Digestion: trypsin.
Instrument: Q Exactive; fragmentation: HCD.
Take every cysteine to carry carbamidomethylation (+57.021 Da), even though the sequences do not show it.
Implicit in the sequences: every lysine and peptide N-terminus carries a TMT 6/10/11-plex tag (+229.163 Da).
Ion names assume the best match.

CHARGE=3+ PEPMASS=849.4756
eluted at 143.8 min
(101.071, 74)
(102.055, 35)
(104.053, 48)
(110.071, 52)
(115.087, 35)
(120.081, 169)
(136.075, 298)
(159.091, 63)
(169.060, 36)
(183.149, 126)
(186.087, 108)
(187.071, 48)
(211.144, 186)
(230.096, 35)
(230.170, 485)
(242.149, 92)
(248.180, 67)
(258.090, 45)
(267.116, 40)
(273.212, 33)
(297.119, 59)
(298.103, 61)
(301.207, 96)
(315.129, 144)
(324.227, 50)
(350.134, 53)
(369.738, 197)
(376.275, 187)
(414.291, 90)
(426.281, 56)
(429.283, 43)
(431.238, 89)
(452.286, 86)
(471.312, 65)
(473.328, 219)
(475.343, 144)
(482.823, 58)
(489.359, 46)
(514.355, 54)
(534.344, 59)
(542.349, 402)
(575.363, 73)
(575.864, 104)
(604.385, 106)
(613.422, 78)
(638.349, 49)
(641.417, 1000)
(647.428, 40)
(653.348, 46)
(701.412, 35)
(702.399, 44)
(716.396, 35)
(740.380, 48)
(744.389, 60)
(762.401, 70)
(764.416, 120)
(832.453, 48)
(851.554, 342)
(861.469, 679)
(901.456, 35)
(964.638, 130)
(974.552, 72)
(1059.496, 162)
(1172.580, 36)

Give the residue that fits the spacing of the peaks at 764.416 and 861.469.
The gap equals 97.053 and corresponds to proline (P), which has a residue mass of 97.053.

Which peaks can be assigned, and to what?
{"y2": 475.343, "y3": 604.385, "y4": 764.416, "y5": 861.469, "y5++": 431.238, "y6": 974.552, "b1": 301.207, "b2": 414.291, "b3": 471.312, "b4": 542.349, "b5": 641.417, "b7": 851.554, "b8": 964.638, "a1": 273.212, "a4": 514.355, "a5": 613.422, "internal GE-H2O": 169.060, "internal PL-CO": 183.149, "internal QG": 186.087, "internal GE": 187.071, "internal PL": 211.144, "internal PC-CO": 230.096, "internal IQ": 242.149, "internal PC": 258.090, "internal QGE-H2O": 297.119, "internal QGE": 315.129, "internal PLI": 324.227, "internal GEY": 350.134, "internal PLIQ": 452.286, "internal PLIQGE": 638.349, "internal PCEK": 744.389, "immonium Q": 101.071, "immonium E": 102.055, "immonium M": 104.053, "immonium Y": 136.075, "whole tag": 230.170}

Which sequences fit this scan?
{"AIGAVPLIQGEYMIPCEKV": "99%"}

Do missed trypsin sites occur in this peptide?
The count is 1, after K18.

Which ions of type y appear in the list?
y2, y3, y4, y5 and y6.

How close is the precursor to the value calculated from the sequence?
-0.2 ppm, based on a calculated m/z of 849.4757.

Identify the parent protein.
Cathepsin D (Ctsd, P18242), residues 312 to 330 (other genes whose proteins hold it: 1).